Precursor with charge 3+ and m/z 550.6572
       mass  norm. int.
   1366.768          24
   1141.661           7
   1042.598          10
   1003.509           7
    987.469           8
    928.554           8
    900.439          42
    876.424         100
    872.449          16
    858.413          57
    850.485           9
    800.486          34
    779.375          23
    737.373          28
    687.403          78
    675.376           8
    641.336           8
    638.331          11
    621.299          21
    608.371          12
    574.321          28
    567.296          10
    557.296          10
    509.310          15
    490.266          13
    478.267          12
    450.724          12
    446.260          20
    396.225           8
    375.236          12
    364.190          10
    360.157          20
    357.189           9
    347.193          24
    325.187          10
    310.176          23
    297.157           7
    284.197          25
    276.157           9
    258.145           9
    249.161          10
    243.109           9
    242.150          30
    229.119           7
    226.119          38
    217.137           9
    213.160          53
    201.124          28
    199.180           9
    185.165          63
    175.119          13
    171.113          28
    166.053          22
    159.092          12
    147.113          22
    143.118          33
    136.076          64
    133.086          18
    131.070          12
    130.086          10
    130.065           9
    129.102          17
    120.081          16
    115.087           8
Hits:
  LVAPQVNQLLQVAEK (confident, 99%)
Molecular formula: C74H128N20O22
Theoretical neutral mass: 1648.9512 Da
Precursor mass error: -0.9 ppm
Backbone bonds with an ion: 12 of 14
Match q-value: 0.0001
Measured neutral mass: 1648.950 Da
Order taken from the database: L1-V2, P4-Q5
Annotated peaks: 147.113 is y1+, 276.157 is y2+, 347.193 is y3+, 446.260 is y4+, 574.321 is y5+, 687.403 is y6+, 800.486 is y7+, 928.554 is y8+, 1042.598 is y9+, 1141.661 is y10+, 1366.768 is y12+, 213.160 is b2+, 284.197 is b3+, 509.310 is b5+, 608.371 is b6+, 850.485 is b8+, 129.102 is y1-H2O+, 130.086 is y1-NH3+, 258.145 is y2-H2O+, 557.296 is y5-NH3+, 675.376 is y12-NH3++, 185.165 is a2+, 297.157 is internal APQ, 325.187 is internal PQV, 396.225 is internal VAPQ

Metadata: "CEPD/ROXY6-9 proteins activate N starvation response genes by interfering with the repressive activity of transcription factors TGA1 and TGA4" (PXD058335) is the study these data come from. Sample: Arabidopsis thaliana. Roots labeled with 150 µM biotin for 1 h; streptavidin bead enrichment of biotinylated proteins, SDS-PAGE in-gel trypsin digest, C18 StageTip cleanup; nanoLC-MS/MS on Q Exactive HF, DDA top10 HCD. Digestion enzyme: trypsin. Acquisition was done on Q Exactive HF. Multiply charged fragments may be listed at their singly charged m/z, since the data were charge-deconvoluted.